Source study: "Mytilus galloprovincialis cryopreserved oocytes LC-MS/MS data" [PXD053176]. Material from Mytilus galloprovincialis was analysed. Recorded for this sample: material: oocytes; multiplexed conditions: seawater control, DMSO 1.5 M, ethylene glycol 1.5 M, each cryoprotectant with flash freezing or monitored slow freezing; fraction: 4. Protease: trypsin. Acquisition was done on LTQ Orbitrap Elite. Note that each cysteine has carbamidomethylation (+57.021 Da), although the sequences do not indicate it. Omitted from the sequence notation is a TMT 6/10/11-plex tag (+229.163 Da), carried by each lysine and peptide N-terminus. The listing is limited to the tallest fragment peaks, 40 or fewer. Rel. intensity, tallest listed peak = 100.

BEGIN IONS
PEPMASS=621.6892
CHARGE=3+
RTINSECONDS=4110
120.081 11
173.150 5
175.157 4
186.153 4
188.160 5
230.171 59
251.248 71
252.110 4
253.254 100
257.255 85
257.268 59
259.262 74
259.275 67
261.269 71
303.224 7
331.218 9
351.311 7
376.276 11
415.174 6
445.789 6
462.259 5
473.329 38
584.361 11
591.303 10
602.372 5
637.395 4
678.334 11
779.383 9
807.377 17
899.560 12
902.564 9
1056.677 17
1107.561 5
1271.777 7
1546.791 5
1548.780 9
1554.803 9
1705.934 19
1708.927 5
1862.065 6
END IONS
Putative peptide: TMESEPKEPK (very high, 99%)
Mods: only the fixed ones; Molecular formula: C73[13C]12H142N15[15N]3O25S; Theoretical neutral mass: 1862.0428 Da; Taxon: Mytilus galloprovincialis; Precursor neutral mass: 1862.046 Da
Identified fragments: 230.171 cleaved tag | 303.224 a1 | 331.218 b1 | 376.276 y1 | 462.259 b2 | 473.329 y2 | 584.361 y3-18 | 591.303 b3 | 602.372 y3 | 678.334 b4 | 779.383 a5 | 807.377 b5 | 1056.677 y5